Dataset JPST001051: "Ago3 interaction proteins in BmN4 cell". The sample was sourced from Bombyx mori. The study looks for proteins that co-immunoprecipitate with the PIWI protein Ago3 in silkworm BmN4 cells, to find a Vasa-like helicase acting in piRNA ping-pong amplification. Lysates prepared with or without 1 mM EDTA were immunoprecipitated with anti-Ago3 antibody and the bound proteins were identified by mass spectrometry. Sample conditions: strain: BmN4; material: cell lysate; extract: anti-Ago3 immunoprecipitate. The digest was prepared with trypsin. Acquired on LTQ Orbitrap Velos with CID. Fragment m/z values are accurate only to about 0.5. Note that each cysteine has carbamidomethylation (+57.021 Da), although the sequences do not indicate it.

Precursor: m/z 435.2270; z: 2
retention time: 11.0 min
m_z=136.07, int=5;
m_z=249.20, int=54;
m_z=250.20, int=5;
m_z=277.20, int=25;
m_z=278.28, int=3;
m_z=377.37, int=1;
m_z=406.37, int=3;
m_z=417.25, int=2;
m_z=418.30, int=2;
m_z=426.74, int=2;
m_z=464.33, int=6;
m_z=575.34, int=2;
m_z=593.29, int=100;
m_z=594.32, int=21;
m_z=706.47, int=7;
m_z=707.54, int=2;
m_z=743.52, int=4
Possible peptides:
* YIESVMK (confidence 99%)
Formula: C39H64N8O12S | Calculated mass: 868.4364 Da | Mass error: +3.5 ppm | Intensity explained: 92% | Backbone bonds with an ion: 5 of 6 | Neutral mass: 868.439 Da | Order taken from the database: M6-K7
Peak assignments: 249.20 [a2], 277.20 [b2], 278.28 [y2], 377.37 [y3], 406.37 [b3], 464.33 [y4], 593.29 [y5], 594.32 [y5 13C], 706.47 [y6], 707.54 [y6 13C]